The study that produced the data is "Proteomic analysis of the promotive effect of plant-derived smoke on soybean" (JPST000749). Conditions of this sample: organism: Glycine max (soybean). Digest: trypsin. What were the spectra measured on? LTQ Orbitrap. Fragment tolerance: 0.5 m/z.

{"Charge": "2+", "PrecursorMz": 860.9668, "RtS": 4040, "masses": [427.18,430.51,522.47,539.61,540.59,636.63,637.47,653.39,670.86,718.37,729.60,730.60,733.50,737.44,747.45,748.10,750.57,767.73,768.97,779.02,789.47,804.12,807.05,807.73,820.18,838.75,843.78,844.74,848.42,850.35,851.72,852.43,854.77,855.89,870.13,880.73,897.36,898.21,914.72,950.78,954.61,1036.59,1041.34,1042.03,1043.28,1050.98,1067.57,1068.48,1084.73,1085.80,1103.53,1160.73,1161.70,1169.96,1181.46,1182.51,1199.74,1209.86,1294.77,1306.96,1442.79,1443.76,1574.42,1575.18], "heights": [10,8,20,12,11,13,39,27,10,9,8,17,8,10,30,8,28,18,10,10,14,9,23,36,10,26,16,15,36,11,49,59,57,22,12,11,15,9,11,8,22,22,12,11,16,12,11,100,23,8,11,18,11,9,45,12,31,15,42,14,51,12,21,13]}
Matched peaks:
637.47 y5
750.57 y6
807.73 y7
954.61 y8
1068.48 y9
1181.46 y10
1294.77 y11
747.45 y13 2+
427.18 b4
653.39 b6
767.73 b7
914.72 b8
1084.73 b10
1199.74 b11
733.50 y6-NH3
789.47 y7-H2O
636.63 b6-NH3
1442.79 b13-NH3
522.47 y4 or b5-H2O
852.43 precursor-H2O 2+
1085.80 b10 isotope
1182.51 y10 isotope
1443.76 b13-NH3 isotope
Leading candidate: LNQALINFGLDFLDK - firm
Molecular formula: C80H125N19O23
Calculated mass: 1719.9196 Da
Precursor mass error: -0.3 ppm
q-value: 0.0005
Precursor neutral mass: 1719.919 Da